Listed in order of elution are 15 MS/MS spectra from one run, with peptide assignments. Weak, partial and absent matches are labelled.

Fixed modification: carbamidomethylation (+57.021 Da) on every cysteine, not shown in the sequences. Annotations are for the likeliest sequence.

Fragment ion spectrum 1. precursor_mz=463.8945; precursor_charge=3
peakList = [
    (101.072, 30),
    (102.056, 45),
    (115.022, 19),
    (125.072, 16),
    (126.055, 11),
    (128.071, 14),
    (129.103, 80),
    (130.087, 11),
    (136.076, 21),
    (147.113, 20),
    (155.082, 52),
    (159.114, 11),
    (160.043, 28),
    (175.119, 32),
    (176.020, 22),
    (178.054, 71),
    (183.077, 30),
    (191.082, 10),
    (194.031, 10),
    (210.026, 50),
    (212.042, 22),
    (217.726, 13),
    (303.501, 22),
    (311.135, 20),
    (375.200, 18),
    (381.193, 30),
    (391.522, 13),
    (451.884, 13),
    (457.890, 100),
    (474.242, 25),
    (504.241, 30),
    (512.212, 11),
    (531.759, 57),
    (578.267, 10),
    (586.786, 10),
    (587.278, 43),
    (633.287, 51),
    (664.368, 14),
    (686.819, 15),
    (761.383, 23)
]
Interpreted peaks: 175.119 [y1 +R] | 375.200 [y3 +AE] | 504.241 [y4 +E] | 633.287 [y5 +E] | 761.383 [y6 +K] | 381.193 [y6^2] | 474.242 [y8^2 +SV] | 531.759 [y9^2 +D] | 586.786 [y10-H2O^2] | 587.278 [y10-NH3^2] | 183.077 [b2-NH3] | 311.135 [b3-NH3] | 512.212 [b5-H2O] | 101.072 [a1] | 457.890 [parent-H2O^3] | 102.056 [imm. E]
What it could be: {"QAQDSVKEEAER": "99%"}

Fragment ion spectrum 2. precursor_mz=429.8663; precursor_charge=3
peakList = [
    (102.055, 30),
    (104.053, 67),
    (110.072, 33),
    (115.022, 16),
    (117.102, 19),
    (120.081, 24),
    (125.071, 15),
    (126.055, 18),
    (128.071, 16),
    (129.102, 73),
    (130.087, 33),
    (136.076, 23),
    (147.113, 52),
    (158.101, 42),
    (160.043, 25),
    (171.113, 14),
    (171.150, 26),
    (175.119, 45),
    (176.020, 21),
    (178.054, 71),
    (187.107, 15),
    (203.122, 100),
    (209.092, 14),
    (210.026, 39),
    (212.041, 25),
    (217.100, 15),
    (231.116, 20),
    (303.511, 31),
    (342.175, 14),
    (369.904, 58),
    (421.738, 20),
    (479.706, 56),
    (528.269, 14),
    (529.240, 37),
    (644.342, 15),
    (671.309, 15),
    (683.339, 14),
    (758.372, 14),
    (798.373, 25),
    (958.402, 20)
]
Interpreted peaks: 147.113 [y1 +K] | 342.175 [y6^2] | 798.373 [y7 +D] | 958.402 [y8 +C] | 479.706 [y8^2] | 529.240 [y9^2 +V] | 231.116 [b2 +MV] | 129.102 [y1-H2O] | 130.087 [y1-NH3] | 203.122 [a2] | 104.053 [imm. M] | 110.072 [imm. H]
What it could be: {"MVVCDAHDNVK": "99%"}

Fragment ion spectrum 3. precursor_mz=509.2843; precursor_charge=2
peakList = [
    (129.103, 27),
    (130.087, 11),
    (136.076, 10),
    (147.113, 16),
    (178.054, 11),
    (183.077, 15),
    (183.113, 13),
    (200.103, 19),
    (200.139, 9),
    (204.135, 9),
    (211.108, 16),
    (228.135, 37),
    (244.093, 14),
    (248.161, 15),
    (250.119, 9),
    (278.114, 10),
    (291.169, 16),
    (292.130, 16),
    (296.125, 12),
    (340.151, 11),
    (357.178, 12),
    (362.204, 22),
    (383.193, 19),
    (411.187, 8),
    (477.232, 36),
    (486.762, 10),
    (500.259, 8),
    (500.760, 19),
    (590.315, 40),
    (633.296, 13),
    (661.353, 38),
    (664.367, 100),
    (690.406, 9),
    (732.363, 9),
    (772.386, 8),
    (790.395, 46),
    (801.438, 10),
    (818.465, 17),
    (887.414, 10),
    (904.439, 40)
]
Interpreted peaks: 147.113 [y1 +K] | 248.161 [y2 +T] | 690.406 [y6] | 818.465 [y7 +Q] | 200.103 [b2 +AQ] | 129.103 [y1-H2O] | 130.087 [y1-NH3] | 801.438 [y7-NH3] | 183.077 [b2-NH3]
What it could be: {"AQQTVEITK": "99%"}

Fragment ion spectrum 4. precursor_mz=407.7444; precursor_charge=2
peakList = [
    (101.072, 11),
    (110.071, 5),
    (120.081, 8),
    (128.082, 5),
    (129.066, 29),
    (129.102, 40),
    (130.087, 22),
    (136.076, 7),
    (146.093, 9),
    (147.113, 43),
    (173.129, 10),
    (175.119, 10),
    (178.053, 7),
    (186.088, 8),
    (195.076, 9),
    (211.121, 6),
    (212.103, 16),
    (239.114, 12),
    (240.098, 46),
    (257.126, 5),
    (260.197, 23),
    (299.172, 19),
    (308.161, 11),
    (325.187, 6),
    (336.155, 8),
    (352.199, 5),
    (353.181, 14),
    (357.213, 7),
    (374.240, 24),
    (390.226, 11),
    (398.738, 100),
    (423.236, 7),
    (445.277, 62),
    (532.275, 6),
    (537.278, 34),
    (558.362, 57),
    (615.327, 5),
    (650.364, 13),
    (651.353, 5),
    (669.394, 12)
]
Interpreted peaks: 147.113 [y1 +K] | 260.197 [y2 +L] | 374.240 [y3 +N] | 445.277 [y4 +A] | 558.362 [y5 +L] | 257.126 [b2 +QQ] | 129.102 [y1-H2O] | 130.087 [y1-NH3] | 357.213 [y3-NH3] | 669.394 [y6-NH3] | 239.114 [b2-H2O] | 240.098 [b2-NH3] | 352.199 [b3-H2O] | 353.181 [b3-NH3] | 423.236 [b4-H2O] | 537.278 [b5-H2O] | 650.364 [b6-H2O] | 651.353 [b6-NH3] | 101.072 [a1] | 398.738 [parent-H2O^2] | 186.088 [internal AN] | 299.172 [internal LAN]
What it could be: {"QQLANLK": "98%"}

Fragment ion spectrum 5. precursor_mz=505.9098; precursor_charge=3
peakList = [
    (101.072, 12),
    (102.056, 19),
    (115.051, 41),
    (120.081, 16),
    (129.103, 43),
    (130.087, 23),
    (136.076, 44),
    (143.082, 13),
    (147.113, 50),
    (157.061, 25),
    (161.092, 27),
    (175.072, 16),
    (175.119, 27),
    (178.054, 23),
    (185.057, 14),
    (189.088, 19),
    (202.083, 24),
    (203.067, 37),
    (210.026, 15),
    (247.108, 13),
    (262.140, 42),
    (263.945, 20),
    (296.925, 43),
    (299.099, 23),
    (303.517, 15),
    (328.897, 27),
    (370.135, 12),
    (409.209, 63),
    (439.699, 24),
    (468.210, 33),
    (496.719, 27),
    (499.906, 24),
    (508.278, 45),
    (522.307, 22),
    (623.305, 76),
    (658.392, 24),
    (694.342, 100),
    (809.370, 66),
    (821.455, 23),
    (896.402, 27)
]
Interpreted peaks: 175.119 [y1 +R] | 522.307 [y4 +SFI] | 694.342 [y11^2] | 496.719 [y8-NH3^2] | 101.072 [a1] | 499.906 [parent-H2O^3] | 102.056 [imm. E] | 120.081 [imm. F] | 136.076 [imm. Y]
What it could be: {"QYSKDQDESFIR": "90%"}

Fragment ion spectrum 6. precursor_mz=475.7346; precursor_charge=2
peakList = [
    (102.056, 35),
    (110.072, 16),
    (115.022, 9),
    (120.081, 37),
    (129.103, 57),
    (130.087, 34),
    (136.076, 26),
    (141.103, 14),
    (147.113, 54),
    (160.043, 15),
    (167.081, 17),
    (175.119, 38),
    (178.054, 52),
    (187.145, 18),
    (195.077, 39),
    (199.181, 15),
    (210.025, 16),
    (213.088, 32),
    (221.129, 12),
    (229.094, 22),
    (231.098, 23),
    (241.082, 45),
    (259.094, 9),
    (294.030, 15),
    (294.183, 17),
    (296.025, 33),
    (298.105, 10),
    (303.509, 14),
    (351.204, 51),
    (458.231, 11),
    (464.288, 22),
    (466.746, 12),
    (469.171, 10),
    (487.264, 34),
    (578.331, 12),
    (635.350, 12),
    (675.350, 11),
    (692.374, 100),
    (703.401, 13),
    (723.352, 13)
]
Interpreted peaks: 147.113 [y1 +K] | 294.183 [y2 +F] | 351.204 [y3 +G] | 464.288 [y4 +L] | 578.331 [y5 +N] | 635.350 [y6 +G] | 692.374 [y7 +G] | 259.094 [b2 +EE] | 129.103 [y1-H2O] | 130.087 [y1-NH3] | 675.350 [y7-NH3] | 241.082 [b2-H2O] | 298.105 [b3-H2O] | 469.171 [b5-H2O] | 102.056 [a1] | 231.098 [a2] | 229.094 [internal GGN] | 120.081 [imm. F]
What it could be: {"EEGGNLGFK": "99%"}

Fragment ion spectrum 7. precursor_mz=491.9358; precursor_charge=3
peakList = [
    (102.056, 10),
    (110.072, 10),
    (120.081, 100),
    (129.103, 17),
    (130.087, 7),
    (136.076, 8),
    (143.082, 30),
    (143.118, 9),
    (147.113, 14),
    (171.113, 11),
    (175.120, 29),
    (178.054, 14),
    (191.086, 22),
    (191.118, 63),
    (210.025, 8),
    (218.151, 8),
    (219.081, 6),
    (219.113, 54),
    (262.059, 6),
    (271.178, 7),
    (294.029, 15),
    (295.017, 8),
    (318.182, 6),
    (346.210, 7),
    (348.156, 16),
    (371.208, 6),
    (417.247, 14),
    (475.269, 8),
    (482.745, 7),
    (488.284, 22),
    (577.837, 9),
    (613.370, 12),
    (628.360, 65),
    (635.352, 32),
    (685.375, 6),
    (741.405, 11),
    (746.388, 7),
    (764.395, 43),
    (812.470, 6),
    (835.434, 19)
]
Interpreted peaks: 175.120 [y1 +R] | 577.837 [y11^2] | 628.360 [y12^2 +T] | 219.081 [b2 +SM] | 685.375 [y13-NH3^2] | 191.086 [a2] | 102.056 [imm. E]
What it could be: {"SMTLRPEGTAGVVR": "60%"}
Apparently also in the isolation window: FAEFAAQAK (2+), giving 147.113 [y1] | 218.151 [y2] | 219.113 [b2] | 346.210 [y3] | 348.156 [b3] | 417.247 [y4] | 488.284 [y5] | 635.352 [y6] | 764.395 [y7] | 835.434 [y8]

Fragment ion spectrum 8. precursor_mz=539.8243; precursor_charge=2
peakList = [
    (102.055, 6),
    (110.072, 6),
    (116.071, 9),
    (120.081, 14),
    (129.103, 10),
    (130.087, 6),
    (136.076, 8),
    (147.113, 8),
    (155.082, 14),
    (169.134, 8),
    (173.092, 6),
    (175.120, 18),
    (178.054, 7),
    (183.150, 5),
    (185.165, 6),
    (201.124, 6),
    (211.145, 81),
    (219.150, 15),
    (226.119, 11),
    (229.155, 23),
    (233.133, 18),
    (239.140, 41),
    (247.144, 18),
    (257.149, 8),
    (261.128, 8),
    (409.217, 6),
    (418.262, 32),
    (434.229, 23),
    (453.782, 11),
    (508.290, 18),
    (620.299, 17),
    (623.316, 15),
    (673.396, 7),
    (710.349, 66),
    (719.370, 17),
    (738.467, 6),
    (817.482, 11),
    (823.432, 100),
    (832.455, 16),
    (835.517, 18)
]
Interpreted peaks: 175.120 [y1 +R] | 738.467 [y6] | 835.517 [y7 +P] | 418.262 [y7^2] | 453.782 [y8^2 +A] | 173.092 [b2 +AT] | 155.082 [b2-H2O] | 226.119 [b3-H2O] | 110.072 [imm. H]
What it could be: {"ATAPSIHLIR": "90%"}

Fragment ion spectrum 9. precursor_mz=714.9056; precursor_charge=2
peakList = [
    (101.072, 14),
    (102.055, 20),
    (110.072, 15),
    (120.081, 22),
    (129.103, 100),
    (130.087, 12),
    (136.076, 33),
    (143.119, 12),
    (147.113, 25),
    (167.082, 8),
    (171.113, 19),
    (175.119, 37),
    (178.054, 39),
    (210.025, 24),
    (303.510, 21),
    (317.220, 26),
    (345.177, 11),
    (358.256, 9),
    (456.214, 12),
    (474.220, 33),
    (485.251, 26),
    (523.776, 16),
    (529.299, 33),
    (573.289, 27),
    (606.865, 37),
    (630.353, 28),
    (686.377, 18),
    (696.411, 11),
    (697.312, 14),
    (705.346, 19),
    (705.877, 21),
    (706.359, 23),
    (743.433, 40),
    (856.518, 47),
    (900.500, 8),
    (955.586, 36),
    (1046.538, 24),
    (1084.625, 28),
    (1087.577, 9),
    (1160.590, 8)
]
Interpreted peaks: 147.113 [y1 +K] | 317.220 [y3 +GL] | 529.299 [y5 +PD] | 630.353 [y6 +T] | 743.433 [y7 +L] | 856.518 [y8 +L] | 955.586 [y9 +V] | 1084.625 [y10 +E] | 606.865 [y11^2 +K] | 345.177 [b3 +SEK] | 474.220 [b4 +E] | 573.289 [b5 +V] | 686.377 [b6 +L] | 900.500 [b8 +LT] | 129.103 [y1-H2O] | 130.087 [y1-NH3] | 456.214 [b4-H2O] | 143.119 [internal GL-CO] | 171.113 [internal GL] | 102.055 [imm. E]
What it could be: {"SEKEVLLTPDGLK": "99%"}

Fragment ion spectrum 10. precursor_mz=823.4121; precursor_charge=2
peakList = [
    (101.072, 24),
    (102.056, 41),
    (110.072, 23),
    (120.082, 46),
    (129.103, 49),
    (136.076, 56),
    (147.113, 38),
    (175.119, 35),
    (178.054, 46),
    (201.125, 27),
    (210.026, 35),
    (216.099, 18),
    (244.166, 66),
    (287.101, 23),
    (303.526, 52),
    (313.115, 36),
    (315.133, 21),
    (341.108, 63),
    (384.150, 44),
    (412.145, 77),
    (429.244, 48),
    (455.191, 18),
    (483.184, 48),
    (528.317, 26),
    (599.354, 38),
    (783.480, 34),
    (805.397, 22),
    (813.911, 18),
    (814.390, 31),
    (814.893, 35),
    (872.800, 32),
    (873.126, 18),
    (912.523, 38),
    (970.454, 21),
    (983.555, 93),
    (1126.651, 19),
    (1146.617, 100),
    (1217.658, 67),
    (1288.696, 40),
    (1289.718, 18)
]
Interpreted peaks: 147.113 [y1 +K] | 244.166 [y2 +P] | 429.244 [y4 +GQ] | 528.317 [y5 +V] | 599.354 [y6 +A] | 783.480 [y8 +AL] | 912.523 [y9 +E] | 983.555 [y10 +A] | 1146.617 [y11 +Y] | 1217.658 [y12 +A] | 1288.696 [y13 +A] | 287.101 [b3 +NDG] | 129.103 [y1-H2O] | 341.108 [b4-NH3] | 412.145 [b5-NH3] | 483.184 [b6-NH3] | 814.893 [parent-NH3^2] | 315.133 [internal DGAA] | 101.072 [imm. Q] | 102.056 [imm. E] | 136.076 [imm. Y]
What it could be: {"NDGAAAYAEALAVGQPK": "99%"}

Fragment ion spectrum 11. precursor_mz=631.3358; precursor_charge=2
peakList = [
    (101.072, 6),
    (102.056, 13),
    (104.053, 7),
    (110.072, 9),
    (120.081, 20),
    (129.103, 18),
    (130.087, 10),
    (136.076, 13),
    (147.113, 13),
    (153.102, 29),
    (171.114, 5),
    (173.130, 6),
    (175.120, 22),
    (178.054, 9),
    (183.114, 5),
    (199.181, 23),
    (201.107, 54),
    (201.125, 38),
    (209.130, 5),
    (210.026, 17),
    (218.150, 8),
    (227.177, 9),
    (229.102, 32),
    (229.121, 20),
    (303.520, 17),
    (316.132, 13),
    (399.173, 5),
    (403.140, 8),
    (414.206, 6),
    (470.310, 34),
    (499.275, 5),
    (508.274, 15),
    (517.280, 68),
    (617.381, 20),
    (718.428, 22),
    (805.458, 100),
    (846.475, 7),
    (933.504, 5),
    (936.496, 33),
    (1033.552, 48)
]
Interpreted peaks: 175.120 [y1 +R] | 470.310 [y4 +PVV] | 617.381 [y5 +F] | 718.428 [y6 +T] | 805.458 [y7 +S] | 936.496 [y8 +M] | 1033.552 [y9 +P] | 517.280 [y9^2] | 229.121 [b2 +VE] | 508.274 [y9-H2O^2] | 201.125 [a2] | 201.107 [internal PM-CO] | 229.102 [internal PM] | 316.132 [internal PMS] | 102.056 [imm. E] | 104.053 [imm. M] | 120.081 [imm. F]
What it could be: {"VEPMSTFPVVR": "99%"}

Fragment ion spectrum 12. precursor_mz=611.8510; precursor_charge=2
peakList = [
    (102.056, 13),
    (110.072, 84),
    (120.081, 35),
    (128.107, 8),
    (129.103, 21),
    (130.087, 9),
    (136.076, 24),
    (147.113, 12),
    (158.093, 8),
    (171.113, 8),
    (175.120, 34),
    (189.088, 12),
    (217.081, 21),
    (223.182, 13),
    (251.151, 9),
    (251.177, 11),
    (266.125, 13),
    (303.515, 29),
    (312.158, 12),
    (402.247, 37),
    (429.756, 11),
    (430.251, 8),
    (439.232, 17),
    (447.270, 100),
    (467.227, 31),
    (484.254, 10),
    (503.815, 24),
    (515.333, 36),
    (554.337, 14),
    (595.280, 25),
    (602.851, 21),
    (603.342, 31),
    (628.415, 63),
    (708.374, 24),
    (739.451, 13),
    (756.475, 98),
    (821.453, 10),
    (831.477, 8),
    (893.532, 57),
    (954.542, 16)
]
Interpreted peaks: 175.120 [y1 +R] | 402.247 [y4 +GGL] | 515.333 [y5 +L] | 628.415 [y6 +L] | 756.475 [y7 +Q] | 893.532 [y8 +H] | 447.270 [y8^2] | 503.815 [y9^2 +L] | 554.337 [y10^2 +T] | 217.081 [b2 +DT] | 467.227 [b4 +LH] | 595.280 [b5 +Q] | 708.374 [b6 +L] | 821.453 [b7 +L] | 158.093 [y1-NH3] | 739.451 [y7-NH3] | 312.158 [b3-H2O] | 189.088 [a2] | 439.232 [a4] | 602.851 [parent-H2O^2] | 603.342 [parent-NH3^2] | 171.113 [internal LG] | 251.151 [internal LH] | 266.125 [internal HQ] | 110.072 [imm. H]
What it could be: {"DTLHQLLGGLR": "99%"}

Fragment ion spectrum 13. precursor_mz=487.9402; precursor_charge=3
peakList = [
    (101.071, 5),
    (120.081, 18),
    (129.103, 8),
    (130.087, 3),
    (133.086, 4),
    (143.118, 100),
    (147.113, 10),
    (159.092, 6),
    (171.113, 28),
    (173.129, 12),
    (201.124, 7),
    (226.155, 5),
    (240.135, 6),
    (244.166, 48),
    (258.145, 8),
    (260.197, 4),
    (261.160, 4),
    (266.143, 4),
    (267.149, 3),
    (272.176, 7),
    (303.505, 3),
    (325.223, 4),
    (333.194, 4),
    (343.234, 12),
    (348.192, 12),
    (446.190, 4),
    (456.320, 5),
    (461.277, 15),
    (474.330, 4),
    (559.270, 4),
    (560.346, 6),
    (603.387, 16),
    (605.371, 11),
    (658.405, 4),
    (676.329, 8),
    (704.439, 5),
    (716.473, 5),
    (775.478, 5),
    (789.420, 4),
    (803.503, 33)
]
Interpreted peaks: 147.113 [y1 +K] | 260.197 [y2 +L] | 704.439 [y6] | 775.478 [y7 +A] | 446.190 [b4] | 559.270 [b5 +L] | 129.103 [y1-H2O] | 130.087 [y1-NH3] | 101.071 [imm. Q]
What it could be: {"SKDDLQAIMSLLK": "90%"}

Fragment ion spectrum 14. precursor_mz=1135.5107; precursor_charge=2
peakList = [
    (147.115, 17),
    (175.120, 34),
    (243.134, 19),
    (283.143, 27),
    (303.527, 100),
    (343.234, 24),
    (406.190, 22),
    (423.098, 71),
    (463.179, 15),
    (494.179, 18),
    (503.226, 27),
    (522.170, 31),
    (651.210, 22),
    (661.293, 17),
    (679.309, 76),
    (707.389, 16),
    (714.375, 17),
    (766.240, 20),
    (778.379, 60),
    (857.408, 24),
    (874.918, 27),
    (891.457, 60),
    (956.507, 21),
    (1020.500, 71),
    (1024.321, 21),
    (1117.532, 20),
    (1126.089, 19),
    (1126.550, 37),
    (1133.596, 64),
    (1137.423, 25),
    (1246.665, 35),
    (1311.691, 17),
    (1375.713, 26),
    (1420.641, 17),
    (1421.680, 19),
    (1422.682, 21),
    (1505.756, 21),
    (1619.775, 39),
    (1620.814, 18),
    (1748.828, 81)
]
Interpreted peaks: 175.120 [y1 +R] | 679.309 [y5] | 778.379 [y6 +V] | 891.457 [y7 +L] | 1020.500 [y8 +E] | 1133.596 [y9 +L] | 1246.665 [y10 +L] | 1375.713 [y11 +E] | 1619.775 [y13 +DE] | 1748.828 [y14 +E] | 874.918 [y14^2] | 423.098 [b3 +CDM(ox)] | 522.170 [b4 +V] | 651.210 [b5 +E] | 766.240 [b6 +D] | 1024.321 [b8 +EE] | 1137.423 [b9 +L] | 661.293 [y5-H2O] | 714.375 [y6-CH4SO] | 956.507 [y8-CH4SO] | 243.134 [internal EL]
What it could be: {"CDM(ox)VEDEELLELVEM(ox)EVR": "90%"}

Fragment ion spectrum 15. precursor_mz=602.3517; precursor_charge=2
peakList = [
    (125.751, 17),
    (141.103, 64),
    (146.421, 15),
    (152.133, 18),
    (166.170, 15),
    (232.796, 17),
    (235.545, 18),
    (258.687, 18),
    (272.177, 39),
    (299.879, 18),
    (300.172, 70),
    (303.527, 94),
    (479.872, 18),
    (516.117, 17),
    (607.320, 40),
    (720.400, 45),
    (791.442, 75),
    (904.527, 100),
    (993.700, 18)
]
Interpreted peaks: 607.320 [y5] | 720.400 [y6 +I] | 791.442 [y7 +A] | 904.527 [y8 +L] | 300.172 [b2 +LW] | 272.177 [a2]
What it could be: {"LWLAIFDAVR": "90%"}

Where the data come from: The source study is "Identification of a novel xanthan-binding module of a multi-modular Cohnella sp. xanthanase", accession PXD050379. The material is from Cohnella sp. A xanthan-degrading Cohnella sp. isolate from spoiled food thickener was grown on LB, glucose mineral medium or xanthan mineral medium. Culture supernatant secretomes (three biological replicates per medium) were compared by label-free proteomics to find xanthan-induced enzymes, leading to the xanthanase CspXan9 and its novel CBM66 xanthan-binding module. Culture supernatants in LDS buffer, short NuPAGE run, in-gel trypsin digestion; nanoLC C18 110 min gradient on Q Exactive HF-X, positive DDA HCD; MaxQuant LFQ. Conditions of this sample: strain: 56 VKM B-36720; genome: JAZDQE000000000; material: culture supernatant (secretome); extract: in-gel tryptic digest. The sample was digested using trypsin. The peptide ions were fragmented by HCD.